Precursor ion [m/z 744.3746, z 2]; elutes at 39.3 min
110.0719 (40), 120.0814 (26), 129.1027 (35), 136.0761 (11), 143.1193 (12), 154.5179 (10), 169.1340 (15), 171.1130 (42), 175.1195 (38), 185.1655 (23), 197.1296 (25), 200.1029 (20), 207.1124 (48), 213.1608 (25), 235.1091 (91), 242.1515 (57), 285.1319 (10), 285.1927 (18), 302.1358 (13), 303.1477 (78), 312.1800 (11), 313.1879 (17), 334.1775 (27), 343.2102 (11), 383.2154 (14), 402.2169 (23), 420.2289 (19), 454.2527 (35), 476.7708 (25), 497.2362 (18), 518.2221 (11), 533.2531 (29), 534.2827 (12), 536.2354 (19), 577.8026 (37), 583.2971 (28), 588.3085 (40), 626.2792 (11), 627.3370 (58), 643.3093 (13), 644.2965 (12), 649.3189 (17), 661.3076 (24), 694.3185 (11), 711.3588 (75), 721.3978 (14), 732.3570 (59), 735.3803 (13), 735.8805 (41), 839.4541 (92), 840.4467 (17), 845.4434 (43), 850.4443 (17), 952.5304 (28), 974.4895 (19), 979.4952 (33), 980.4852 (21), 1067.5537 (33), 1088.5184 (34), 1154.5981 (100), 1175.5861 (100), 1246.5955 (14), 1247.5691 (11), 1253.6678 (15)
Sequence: LGAASNELAQMVHF
Match confidence: confident
Modifications: none; Elemental formula: C65H102N18O20S; Precursor error: +7.3 ppm; Intensity explained: 32%; Protein match: Peptidoglycan-associated lipoprotein (pal, A0A4V0YR22); Order not shown by the fragments: L1-G2, H13-F14
Peaks accounted for: 303.1477 y2, 402.2169 y3, 533.2531 y4, 661.3076 y5, 732.3570 y6, 845.4434 y7, 974.4895 y8, 1088.5184 y9, 1246.5955 y11, 171.1130 b2, 242.1515 b3, 313.1879 b4, 643.3093 b7, 644.2965 y5-17, 497.2362 b6-17, 626.2792 b7-17, 143.1193 a2, 285.1927 a4, 735.3803 parent-18^2, 200.1029 GAA internal, 110.0719 Imm-H, 120.0814 Imm-F

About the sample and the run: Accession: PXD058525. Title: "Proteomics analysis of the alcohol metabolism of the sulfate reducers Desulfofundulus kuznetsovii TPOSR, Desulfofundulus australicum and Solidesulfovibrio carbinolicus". Enzymatic digestion was performed using trypsin. Fragment spectra were generated by HCD and measured on Orbitrap Exploris 480.